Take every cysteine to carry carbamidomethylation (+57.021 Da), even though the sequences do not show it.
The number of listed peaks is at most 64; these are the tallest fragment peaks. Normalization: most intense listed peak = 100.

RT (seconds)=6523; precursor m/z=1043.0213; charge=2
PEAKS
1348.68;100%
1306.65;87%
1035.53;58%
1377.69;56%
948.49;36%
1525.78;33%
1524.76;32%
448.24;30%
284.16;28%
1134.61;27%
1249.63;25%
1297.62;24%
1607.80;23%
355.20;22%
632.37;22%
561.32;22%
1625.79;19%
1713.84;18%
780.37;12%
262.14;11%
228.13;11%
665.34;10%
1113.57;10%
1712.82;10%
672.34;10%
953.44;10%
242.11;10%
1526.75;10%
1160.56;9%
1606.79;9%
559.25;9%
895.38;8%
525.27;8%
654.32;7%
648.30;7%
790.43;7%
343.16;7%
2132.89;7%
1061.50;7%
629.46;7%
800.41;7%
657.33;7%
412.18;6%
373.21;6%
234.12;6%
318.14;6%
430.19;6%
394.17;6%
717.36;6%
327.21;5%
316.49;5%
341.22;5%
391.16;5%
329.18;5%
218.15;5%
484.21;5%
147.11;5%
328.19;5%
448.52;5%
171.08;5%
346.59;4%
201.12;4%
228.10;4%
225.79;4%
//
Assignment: LSTASTFAGDVSGTSAALSVDK (near certain, 99%)
Mods: none; Molecular formula: C88H145N23O35; Error: +0.3 ppm; Backbone bonds with an ion: 16 of 21; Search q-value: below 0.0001; From protein: Cell wall surface anchor family protein (Bd1712, Q6MMC4); Protein's organism: Bdellovibrio bacteriovorus; Observed mass: 2084.028 Da; Order taken from the database: L1-S2, T3-A4, G13-T14, S15-A16, S19-V20
Assigned peaks: y(14) (1306.65), y(11) (1035.53), y(15) (1377.69), y(10) (948.49), y(16) isotope (1525.78), y(16) (1524.76), y(4) (448.24), b(3)-H2O (284.16), y(12) (1134.61), y(13) (1249.63), y(17)-H2O (1607.80), b(4)-H2O (355.20), y(6) (632.37), y(5) (561.32), y(17) (1625.79), y(2) (262.14), y(18) (1712.82), y(8) (790.43), int. AGDV (343.16), b(4) (373.21), y(1) (147.11), b(2) (201.12)

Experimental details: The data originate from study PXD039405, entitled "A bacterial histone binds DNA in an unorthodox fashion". Sample details: organism: Bdellovibrio bacteriovorus; material: cells; extract: whole cell extract; method: Q Exactive, HCD, 120 min gradient. Cleaved with trypsin. Precursors were fragmented using HCD.